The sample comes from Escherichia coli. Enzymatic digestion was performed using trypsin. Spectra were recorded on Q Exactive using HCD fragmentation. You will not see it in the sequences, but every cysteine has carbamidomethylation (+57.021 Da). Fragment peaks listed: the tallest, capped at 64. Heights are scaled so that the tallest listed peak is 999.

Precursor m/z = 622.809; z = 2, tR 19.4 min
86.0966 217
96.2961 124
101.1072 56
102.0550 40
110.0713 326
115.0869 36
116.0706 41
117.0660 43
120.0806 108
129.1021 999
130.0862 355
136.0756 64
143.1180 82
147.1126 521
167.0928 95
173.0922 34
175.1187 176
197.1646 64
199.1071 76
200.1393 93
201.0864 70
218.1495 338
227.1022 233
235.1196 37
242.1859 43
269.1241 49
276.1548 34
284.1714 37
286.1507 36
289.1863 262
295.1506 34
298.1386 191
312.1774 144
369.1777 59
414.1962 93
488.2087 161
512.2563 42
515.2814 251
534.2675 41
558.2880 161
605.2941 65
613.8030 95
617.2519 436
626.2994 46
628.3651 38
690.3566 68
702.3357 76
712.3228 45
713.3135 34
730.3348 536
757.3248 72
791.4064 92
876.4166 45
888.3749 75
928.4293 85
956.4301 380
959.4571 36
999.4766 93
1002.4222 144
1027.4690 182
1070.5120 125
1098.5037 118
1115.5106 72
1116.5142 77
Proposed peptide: ERSDEIPEAAK
P(correct): 99%
Also possible: -
Mods: none
Elemental formula: C51H85N15O21
Monoisotopic mass: 1243.6044 Da
From protein: Met repressor (metJ, P0A8U8)
Organism: Escherichia coli
Measured neutral mass: 1243.603 Da
Order not fixed by the main ion series: S3-D4
Annotated peaks: 86.0966: imm. L/I | 101.1072: imm. K | 102.0550: a1 | 129.1021: y1-18 | 130.0862: y1-17 | 147.1126: y1 | 173.0922: int(EA-28) | 199.1071: int(PE-28) | 200.1393: y2-18 | 201.0864: int(EA) | 218.1495: y2 | 227.1022: int(PE) | 269.1241: b2-17 | 286.1507: b2 | 289.1863: y3 | 298.1386: int(PEA) | 369.1777: int(PEAA) | 414.1962: b7^2+ | 488.2087: b4 | 515.2814: y5 | 558.2880: y10^2+ | 613.8030: precursor-18^2+ | 617.2519: b5 | 628.3651: y6 | 702.3357: a6 | 712.3228: b6-18 | 713.3135: b6-17 | 730.3348: b6 | 928.4293: a8 | 956.4301: b8 | 959.4571: y9 | 999.4766: a9 | 1027.4690: b9 | 1070.5120: a10 | 1098.5037: b10